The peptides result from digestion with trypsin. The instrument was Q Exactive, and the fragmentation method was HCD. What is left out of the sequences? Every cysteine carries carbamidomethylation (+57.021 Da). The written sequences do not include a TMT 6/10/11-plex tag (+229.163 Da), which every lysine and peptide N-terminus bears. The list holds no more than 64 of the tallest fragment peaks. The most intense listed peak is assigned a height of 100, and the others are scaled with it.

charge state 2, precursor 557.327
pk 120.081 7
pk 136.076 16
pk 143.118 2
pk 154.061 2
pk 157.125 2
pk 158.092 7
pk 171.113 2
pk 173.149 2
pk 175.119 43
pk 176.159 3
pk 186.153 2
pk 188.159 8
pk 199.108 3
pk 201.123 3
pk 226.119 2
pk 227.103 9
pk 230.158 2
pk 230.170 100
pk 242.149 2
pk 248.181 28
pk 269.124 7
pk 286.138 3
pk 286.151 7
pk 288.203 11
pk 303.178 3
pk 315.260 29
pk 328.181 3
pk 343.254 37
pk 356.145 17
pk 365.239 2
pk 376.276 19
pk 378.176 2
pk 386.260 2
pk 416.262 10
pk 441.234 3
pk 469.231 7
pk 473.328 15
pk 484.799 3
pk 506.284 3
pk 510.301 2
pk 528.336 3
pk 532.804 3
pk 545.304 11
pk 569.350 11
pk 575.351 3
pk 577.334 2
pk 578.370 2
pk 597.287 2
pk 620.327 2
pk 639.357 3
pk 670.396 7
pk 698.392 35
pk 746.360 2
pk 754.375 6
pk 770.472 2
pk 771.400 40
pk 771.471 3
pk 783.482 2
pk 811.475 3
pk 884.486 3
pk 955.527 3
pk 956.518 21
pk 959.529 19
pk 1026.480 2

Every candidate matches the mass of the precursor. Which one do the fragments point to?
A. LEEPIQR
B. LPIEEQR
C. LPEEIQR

(C)
Ion types: b and y; matched: 7 for A, 5 for B and 9 for C.

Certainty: confident
Ions assigned: intact tag (230.170); y(1) (175.119); y(6) (771.400); b(1) (343.254); b(4) (698.392); a(1) (315.260); int(PEE) (356.145); b(3) (569.350); y(4) (545.304); y(3) (416.262); a(4) (670.396); y(2)-NH3 (286.151); int(PEEI) (469.231); y(1)-NH3 (158.092); y(6)-NH3 (754.375); b(5) (811.475); y(2) (303.178); a(5) (783.482); int(PEEIQ) (597.287)